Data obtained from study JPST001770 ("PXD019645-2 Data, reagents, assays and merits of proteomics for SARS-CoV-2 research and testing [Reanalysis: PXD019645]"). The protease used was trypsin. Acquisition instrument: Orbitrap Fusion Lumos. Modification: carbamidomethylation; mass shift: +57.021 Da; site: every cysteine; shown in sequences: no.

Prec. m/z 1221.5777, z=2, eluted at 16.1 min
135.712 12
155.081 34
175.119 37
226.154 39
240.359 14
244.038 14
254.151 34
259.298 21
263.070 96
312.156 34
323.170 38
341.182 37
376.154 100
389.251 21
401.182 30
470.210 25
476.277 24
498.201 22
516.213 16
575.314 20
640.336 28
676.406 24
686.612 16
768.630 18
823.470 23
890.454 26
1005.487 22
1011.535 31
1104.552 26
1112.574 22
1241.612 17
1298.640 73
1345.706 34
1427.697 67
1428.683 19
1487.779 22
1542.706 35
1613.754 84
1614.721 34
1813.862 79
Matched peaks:
175.119  y(1)
389.251  y(3)
476.277  y(4)
676.406  y(6)
823.470  y(7)
1011.535  y(9)
1112.574  y(10)
1241.612  y(11)
1298.640  y(12)
1427.697  y(13)
1542.706  y(14)
1613.754  y(15)
1813.862  y(17)
263.070  b(2)
376.154  b(3)
312.156  b(3)-CH4SO
155.081  PG internal
254.151  PGV internal
341.182  PGVS internal
Putative IDs: {"M(+15.99)DLPGVSIADEGETGMFSLSTIR": "firm, 99%"}
PTMs: oxidation on M1 | Theoretical neutral mass: 2441.1454 Da | Bonds covered: 15 of 22 | Observed mass: 2441.141 Da